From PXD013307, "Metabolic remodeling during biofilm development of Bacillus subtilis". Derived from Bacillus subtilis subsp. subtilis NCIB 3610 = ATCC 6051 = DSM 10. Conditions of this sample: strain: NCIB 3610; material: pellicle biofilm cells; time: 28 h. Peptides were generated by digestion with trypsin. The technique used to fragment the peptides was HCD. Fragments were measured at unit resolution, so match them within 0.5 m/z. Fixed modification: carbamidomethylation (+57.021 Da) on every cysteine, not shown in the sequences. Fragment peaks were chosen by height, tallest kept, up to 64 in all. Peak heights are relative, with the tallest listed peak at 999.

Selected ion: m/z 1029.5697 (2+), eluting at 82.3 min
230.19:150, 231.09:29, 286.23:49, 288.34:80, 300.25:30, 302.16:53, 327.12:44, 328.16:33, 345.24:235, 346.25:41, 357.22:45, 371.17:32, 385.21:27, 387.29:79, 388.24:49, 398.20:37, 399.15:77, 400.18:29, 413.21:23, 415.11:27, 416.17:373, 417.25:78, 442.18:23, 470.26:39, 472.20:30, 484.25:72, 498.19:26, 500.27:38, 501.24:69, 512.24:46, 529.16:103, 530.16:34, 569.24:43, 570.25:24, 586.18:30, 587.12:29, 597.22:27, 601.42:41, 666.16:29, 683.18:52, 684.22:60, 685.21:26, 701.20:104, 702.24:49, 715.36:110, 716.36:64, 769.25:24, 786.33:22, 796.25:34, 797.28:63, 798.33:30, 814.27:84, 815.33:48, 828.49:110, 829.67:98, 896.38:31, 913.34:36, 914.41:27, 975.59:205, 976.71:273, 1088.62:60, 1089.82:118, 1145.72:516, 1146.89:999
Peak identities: y10 1145.72; b4 416.17; b3 345.24; y8 975.59; b2 230.19; y6 715.36; y7 828.49; b7 701.20; b5 529.16; b8 814.27; y2 288.34; y3 387.29; b4 isotope 417.25; b4-NH3 399.15; a5 501.24; y6 isotope 716.36; b8-NH3 797.28; b7-NH3 684.22; y9 1088.62; b7-H2O 683.18; b7 isotope 702.24; b8 isotope 815.33; b5-NH3 512.24; b3-H2O 327.12; b6-NH3 569.24; y5 601.42; y4 500.27; b4-H2O 398.20; b9 913.34; b5 isotope 530.16; b8-H2O 796.25; b9-NH3 896.38; b6 586.18; b8-NH3 isotope 798.33; b4-NH3 isotope 400.18; b9 isotope 914.41; b7-NH3 isotope 685.21; a8 786.33
Ranked matches:
  NDDALGDLVGLFINTLVLR (99%)
Calculated mass: 2057.1157 Da | Error: +4.4 ppm | Matched intensity: 60% | Protein's organism: Bacillus subtilis | Precursor neutral mass: 2057.125 Da | Order taken from the database: N1-D2, L18-R19